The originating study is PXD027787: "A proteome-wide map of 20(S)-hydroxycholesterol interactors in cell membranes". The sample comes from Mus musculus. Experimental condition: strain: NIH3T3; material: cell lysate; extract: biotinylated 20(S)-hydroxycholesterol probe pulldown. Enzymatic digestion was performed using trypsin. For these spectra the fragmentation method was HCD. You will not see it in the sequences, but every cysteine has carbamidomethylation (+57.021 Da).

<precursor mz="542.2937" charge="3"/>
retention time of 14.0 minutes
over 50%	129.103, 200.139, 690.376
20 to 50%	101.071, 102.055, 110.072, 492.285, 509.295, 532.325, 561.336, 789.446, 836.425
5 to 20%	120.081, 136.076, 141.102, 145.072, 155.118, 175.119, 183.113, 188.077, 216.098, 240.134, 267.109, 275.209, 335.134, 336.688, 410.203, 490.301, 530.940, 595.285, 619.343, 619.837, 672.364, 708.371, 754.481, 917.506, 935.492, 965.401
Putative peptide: NIEHTLQVEASQKK
Reliability: near certain
Calculated mass: 1623.8580 Da
Matched intensity: 68%
Backbone bonds with an ion: 7 of 13
Protein: Serine hydrolase-like protein (Serhl, Q9EPB5)
Location: 147-160
Precursor neutral mass: 1623.859 Da
Order taken from the database: N1-T5, S11-Q12
Peak assignments:
m/z 200.139: a2
m/z 129.103: y1-H2O
m/z 690.376: y6
m/z 561.336: y5
m/z 101.071: immonium Q
m/z 789.446: y7
m/z 110.072: immonium H
m/z 836.425: b7
m/z 102.055: immonium E
m/z 490.301: y4
m/z 267.109: int(EH)
m/z 275.209: y2
m/z 672.364: y6-H2O
m/z 708.371: b6
m/z 336.688: y6-H2O²⁺
m/z 410.203: b7-NH3²⁺
m/z 917.506: y8
m/z 935.492: b8
m/z 595.285: b5
m/z 216.098: int(SQ)